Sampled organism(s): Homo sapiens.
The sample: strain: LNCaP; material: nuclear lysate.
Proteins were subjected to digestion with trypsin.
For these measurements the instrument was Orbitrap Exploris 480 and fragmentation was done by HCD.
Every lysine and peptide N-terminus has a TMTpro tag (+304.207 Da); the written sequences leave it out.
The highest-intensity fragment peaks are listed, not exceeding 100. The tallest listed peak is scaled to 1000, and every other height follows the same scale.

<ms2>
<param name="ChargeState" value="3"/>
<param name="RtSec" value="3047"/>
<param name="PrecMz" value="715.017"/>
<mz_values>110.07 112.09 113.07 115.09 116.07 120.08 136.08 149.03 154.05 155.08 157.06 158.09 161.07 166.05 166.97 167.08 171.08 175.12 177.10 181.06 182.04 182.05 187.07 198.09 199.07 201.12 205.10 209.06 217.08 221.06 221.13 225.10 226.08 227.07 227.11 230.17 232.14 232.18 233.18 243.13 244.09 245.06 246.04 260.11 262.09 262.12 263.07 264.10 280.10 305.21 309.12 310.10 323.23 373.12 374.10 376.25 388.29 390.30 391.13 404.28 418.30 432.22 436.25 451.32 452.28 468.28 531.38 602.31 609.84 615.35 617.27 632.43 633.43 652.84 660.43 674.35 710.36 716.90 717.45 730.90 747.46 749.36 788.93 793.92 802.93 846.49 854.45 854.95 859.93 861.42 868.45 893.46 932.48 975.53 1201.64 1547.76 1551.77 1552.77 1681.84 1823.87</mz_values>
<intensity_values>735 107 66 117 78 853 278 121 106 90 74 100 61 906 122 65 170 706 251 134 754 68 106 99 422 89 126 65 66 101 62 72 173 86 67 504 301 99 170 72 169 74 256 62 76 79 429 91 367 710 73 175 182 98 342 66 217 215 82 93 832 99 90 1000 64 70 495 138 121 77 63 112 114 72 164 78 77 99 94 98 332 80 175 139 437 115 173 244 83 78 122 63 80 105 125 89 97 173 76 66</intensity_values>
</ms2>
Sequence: LLEGEESRLESGMQNM[Oxidation]
ID confidence: 99%
Share of listed intensity explained: 31%
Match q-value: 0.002
Neutral mass: 2142.029 Da
Peptide ends: one end was not made by the enzyme
Marked peaks: 112.09 (imm. R-NH3), 166.05 (y1), 262.09 (y2-H2O), 263.07 (y2-NH3), 280.10 (y2), 305.21 (whole tag), 390.30 (a1), 391.13 (y3-NH3), 418.30 (b1), 531.38 (b2), 609.84 (b8++), 632.43 (a3), 660.43 (b3), 717.45 (b4), 730.90 (b10++), 793.92 (b12-H2O++), 802.93 (b12++), 846.49 (b5), 859.93 (b13-NH3++), 868.45 (b13++), 932.48 (b14++), 975.53 (b6), 1201.64 (b8-NH3)